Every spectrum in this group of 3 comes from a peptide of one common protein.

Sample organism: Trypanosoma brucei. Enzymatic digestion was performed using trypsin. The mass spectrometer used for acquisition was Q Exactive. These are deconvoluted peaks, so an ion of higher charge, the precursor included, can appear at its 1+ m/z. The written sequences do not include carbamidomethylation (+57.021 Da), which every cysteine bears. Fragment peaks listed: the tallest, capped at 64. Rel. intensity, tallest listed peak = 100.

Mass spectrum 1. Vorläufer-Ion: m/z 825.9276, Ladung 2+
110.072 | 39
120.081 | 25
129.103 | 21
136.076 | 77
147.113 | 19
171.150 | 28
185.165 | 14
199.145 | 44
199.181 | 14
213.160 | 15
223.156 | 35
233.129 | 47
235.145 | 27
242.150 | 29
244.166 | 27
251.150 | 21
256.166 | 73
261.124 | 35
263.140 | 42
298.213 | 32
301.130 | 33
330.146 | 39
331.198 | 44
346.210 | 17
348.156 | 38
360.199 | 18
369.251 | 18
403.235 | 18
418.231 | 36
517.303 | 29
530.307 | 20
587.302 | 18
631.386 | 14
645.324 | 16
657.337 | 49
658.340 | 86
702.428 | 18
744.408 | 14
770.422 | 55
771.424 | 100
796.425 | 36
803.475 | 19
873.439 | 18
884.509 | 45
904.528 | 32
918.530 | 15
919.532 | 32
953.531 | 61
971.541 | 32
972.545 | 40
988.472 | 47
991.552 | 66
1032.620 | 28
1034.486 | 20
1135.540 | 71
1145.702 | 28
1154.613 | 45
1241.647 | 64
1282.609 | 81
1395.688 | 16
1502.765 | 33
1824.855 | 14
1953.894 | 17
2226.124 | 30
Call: AAIIFFDEVDAVGGAR
How sure: 0.99
Other candidates: n/a
Annotation:
110.072 | 39 ?
120.081 | 25 F immonium
129.103 | 21 ?
136.076 | 77 ?
147.113 | 19 ?
171.150 | 28 ?
185.165 | 14 ?
199.145 | 44 ?
199.181 | 14 ?
213.160 | 15 ?
223.156 | 35 ?
233.129 | 47 ?
235.145 | 27 ?
242.150 | 29 ?
244.166 | 27 ?
251.150 | 21 ?
256.166 | 73 b3
261.124 | 35 ?
263.140 | 42 ?
298.213 | 32 ?
301.130 | 33 ?
330.146 | 39 ?
331.198 | 44 ?
346.210 | 17 ?
348.156 | 38 ?
360.199 | 18 y4
369.251 | 18 b4
403.235 | 18 ?
418.231 | 36 ?
517.303 | 29 ?
530.307 | 20 y6
587.302 | 18 ?
631.386 | 14 ?
645.324 | 16 ?
657.337 | 49 ?
658.340 | 86 ?
702.428 | 18 ?
744.408 | 14 y8
770.422 | 55 ?
771.424 | 100 ?
796.425 | 36 ?
803.475 | 19 ?
873.439 | 18 y9
884.509 | 45 ?
904.528 | 32 ?
918.530 | 15 ?
919.532 | 32 ?
953.531 | 61 ?
971.541 | 32 ?
972.545 | 40 ?
988.472 | 47 y10
991.552 | 66 ?
1032.620 | 28 ?
1034.486 | 20 ?
1135.540 | 71 y11
1145.702 | 28 ?
1154.613 | 45 ?
1241.647 | 64 ?
1282.609 | 81 y12
1395.688 | 16 y13
1502.765 | 33 ?
1824.855 | 14 ?
1953.894 | 17 ?
2226.124 | 30 ?

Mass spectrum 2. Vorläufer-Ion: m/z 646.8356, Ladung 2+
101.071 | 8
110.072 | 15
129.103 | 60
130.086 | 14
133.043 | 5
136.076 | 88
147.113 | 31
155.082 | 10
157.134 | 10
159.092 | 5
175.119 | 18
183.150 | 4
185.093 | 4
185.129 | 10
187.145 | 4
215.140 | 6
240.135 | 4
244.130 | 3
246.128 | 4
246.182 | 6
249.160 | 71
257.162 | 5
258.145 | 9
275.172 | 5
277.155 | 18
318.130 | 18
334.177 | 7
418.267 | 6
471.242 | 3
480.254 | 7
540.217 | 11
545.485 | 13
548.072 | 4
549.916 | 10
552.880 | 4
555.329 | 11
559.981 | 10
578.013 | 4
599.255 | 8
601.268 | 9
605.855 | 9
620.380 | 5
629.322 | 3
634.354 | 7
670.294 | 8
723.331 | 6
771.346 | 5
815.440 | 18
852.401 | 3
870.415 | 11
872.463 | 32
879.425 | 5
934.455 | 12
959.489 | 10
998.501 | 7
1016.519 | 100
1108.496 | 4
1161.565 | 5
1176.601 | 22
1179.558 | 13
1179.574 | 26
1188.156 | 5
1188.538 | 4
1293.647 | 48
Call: LYGSGPYHATVK
How sure: 0.99
Other candidates: n/a
Annotation:
101.071 | 8 ?
110.072 | 15 H immonium
129.103 | 60 y1-18
130.086 | 14 y1-17
133.043 | 5 ?
136.076 | 88 Y immonium
147.113 | 31 y1
155.082 | 10 internal-GP
157.134 | 10 ?
159.092 | 5 ?
175.119 | 18 ?
183.150 | 4 ?
185.093 | 4 ?
185.129 | 10 ?
187.145 | 4 ?
215.140 | 6 ?
240.135 | 4 ?
244.130 | 3 ?
246.128 | 4 ?
246.182 | 6 y2
249.160 | 71 a2
257.162 | 5 ?
258.145 | 9 ?
275.172 | 5 ?
277.155 | 18 b2
318.130 | 18 ?
334.177 | 7 b3
418.267 | 6 y4
471.242 | 3 y9-18^2
480.254 | 7 y9^2
540.217 | 11 ?
545.485 | 13 ?
548.072 | 4 ?
549.916 | 10 ?
552.880 | 4 ?
555.329 | 11 y5
559.981 | 10 ?
578.013 | 4 ?
599.255 | 8 ?
601.268 | 9 ?
605.855 | 9 ?
620.380 | 5 ?
629.322 | 3 ?
634.354 | 7 ?
670.294 | 8 ?
723.331 | 6 ?
771.346 | 5 ?
815.440 | 18 y7
852.401 | 3 ?
870.415 | 11 ?
872.463 | 32 y8
879.425 | 5 ?
934.455 | 12 ?
959.489 | 10 y9
998.501 | 7 y10-18
1016.519 | 100 y10
1108.496 | 4 ?
1161.565 | 5 y11-18
1176.601 | 22 ?
1179.558 | 13 ?
1179.574 | 26 y11
1188.156 | 5 ?
1188.538 | 4 ?
1293.647 | 48 ?

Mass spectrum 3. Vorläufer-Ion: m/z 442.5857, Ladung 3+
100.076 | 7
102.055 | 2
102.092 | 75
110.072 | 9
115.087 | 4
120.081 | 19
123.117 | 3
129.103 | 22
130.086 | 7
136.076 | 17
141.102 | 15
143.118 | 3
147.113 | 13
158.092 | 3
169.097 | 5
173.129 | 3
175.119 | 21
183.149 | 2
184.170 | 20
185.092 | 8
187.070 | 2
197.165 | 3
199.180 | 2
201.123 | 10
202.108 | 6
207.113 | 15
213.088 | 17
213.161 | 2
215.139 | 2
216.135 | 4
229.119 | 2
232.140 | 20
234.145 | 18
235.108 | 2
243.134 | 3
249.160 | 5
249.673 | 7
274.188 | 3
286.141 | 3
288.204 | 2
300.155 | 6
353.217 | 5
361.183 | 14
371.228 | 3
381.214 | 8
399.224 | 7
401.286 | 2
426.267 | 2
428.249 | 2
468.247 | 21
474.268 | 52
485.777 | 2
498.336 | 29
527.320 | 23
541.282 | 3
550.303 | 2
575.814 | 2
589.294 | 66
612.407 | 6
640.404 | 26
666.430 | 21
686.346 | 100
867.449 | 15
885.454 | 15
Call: KLEVGLPDLEGR
How sure: 0.99
Other candidates: n/a
Annotation:
100.076 | 7 ?
102.055 | 2 E immonium
102.092 | 75 ?
110.072 | 9 ?
115.087 | 4 ?
120.081 | 19 ?
123.117 | 3 ?
129.103 | 22 ?
130.086 | 7 ?
136.076 | 17 ?
141.102 | 15 ?
143.118 | 3 ?
147.113 | 13 ?
158.092 | 3 y1-17
169.097 | 5 ?
173.129 | 3 ?
175.119 | 21 y1
183.149 | 2 ?
184.170 | 20 ?
185.092 | 8 internal-PD-28
187.070 | 2 internal-EG
197.165 | 3 ?
199.180 | 2 ?
201.123 | 10 internal-EV-28
202.108 | 6 ?
207.113 | 15 ?
213.088 | 17 internal-PD
213.161 | 2 ?
215.139 | 2 internal-LE-28
216.135 | 4 ?
229.119 | 2 internal-EV
232.140 | 20 y2
234.145 | 18 ?
235.108 | 2 ?
243.134 | 3 internal-LE
249.160 | 5 ?
249.673 | 7 ?
274.188 | 3 ?
286.141 | 3 internal-EVG
288.204 | 2 ?
300.155 | 6 internal-LEG
353.217 | 5 b3-18
361.183 | 14 y3
371.228 | 3 b3
381.214 | 8 ?
399.224 | 7 internal-LEVG
401.286 | 2 ?
426.267 | 2 ?
428.249 | 2 ?
468.247 | 21 ?
474.268 | 52 y4
485.777 | 2 ?
498.336 | 29 ?
527.320 | 23 b5
541.282 | 3 ?
550.303 | 2 ?
575.814 | 2 ?
589.294 | 66 y5
612.407 | 6 a6
640.404 | 26 b6
666.430 | 21 ?
686.346 | 100 y6
867.449 | 15 ?
885.454 | 15 ?

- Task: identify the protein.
  Proteasome regulatory ATPase subunit 1 (Tb07.22O10.570, D6XKG7).

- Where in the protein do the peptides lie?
  LYGSGPYHATVK (39-50), AAIIFFDEVDAVGGAR (275-290), KLEVGLPDLEGR (344-355).

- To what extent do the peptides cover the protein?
  They cover 9% of the protein, 40 of its 437 residues.